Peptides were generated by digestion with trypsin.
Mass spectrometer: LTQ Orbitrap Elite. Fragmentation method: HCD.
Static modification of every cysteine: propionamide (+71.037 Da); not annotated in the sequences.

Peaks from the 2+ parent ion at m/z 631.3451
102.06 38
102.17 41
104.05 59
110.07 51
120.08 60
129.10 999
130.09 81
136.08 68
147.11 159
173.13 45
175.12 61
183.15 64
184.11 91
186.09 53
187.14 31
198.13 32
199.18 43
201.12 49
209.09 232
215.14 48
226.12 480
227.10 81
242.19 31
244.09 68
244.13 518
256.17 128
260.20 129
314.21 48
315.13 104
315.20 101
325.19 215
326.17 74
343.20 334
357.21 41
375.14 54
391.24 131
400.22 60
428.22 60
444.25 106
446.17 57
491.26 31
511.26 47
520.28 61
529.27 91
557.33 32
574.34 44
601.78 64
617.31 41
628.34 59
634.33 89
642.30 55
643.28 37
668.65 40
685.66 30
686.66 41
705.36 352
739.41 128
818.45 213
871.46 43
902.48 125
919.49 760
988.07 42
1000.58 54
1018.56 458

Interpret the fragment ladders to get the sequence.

Given a precursor m/z of 631.3451 and a charge of 2+, the neutral mass equals 1260.676 Da.

y series, C-terminal residue first, counted from water plus a proton (19.018):
y1 147.11: +128.09 = K
y2 260.20: +113.09 = L/I
y3 391.24: +131.04 = M
y4 520.28: +129.04 = E
y6 705.36: +185.08 = a gap (could be A + N, or G + Q, in either order)
y7 818.45: +113.09 = L/I
y8 919.49: +101.04 = T
y9 1018.56: +99.07 = V
Intact peptide (MH+) less the final y ion: 243.12 = a gap (could be D + K, or R + S, in either order)

b series, reading in from the N-terminus, initial value a proton (1.007):
b2 244.13: +243.12 = a gap (could be D + K, or R + S, in either order)
b3 343.20: +99.07 = V
b4 444.25: +101.05 = T
b5 557.33: +113.08 = L/I
b(n) 871.46: +314.13 = a gap (could be Q + W, in either order)
Difference between MH+ less water and the last b ion: 372.21 = residues not identified by this step

From these steps alone: [243.12 Da]VTL[185.08 Da]EMLK. Each L may be isoleucine.

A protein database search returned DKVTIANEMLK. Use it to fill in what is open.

243.12 Da is DK, whose residues add up to 243.122.
185.08 Da is AN, whose residues add up to 185.080.
Calculated mass 1260.675 Da; observed 1260.676 Da.

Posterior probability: 99%
Annotated peaks:
immonium E	102.06
immonium M	104.05
y1-H2O	129.10
y1-NH3	130.09
y1	147.11
int. VT-CO	173.13
int. AN	186.09
int. TI-CO	187.14
int. VT	201.12
int. TI	215.14
b2-H2O	226.12
b2-NH3	227.10
y2-H2O	242.19
int. NE	244.09
b2	244.13
y2	260.20
int. VTI	314.21
int. ANE	315.13
a3	315.20
b3-H2O	325.19
b3-NH3	326.17
b3	343.20
y3	391.24
int. TIAN	400.22
int. IANE	428.22
b4	444.25
int. ANEM	446.17
y4	520.28
b5	557.33
y6	705.36
y7	818.45
b8	871.46
y8-NH3	902.48
y8	919.49
y9	1018.56